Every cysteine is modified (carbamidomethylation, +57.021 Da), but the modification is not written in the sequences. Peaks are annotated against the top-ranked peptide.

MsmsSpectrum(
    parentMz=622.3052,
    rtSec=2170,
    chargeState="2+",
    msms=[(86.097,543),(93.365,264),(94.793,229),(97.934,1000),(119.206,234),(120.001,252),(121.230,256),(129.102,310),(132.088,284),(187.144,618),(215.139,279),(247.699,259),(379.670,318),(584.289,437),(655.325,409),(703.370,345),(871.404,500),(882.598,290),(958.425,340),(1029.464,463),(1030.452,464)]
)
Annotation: 584.289 = y5, 655.325 = y6 +A, 871.404 = y8 +SE, 958.425 = y9 +S, 1029.464 = y10 +A, 215.139 = b2 +IT, 187.144 = a2, 86.097 = imm(L/I)
Ranked matches:
#1 ITASSEANSAHR (90%)
Calculated monoisotopic mass: 1242.5953 Da
Mass error: +0.5 ppm
Matched intensity: 44%
Backbone bonds with an ion: 5 of 11
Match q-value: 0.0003
From protein: Uncharacterized protein (NEMVEDRAFT_v1g247592, A7SV43)
Residues: 823-834
Taxon: Nematostella vectensis
Stretches of unproven order: I1-T2, S5-E6, N8-R12

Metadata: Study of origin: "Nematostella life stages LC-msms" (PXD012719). Biological source: Nematostella vectensis. Digest: trypsin. Precursors were fragmented using HCD; instrument: Q Exactive.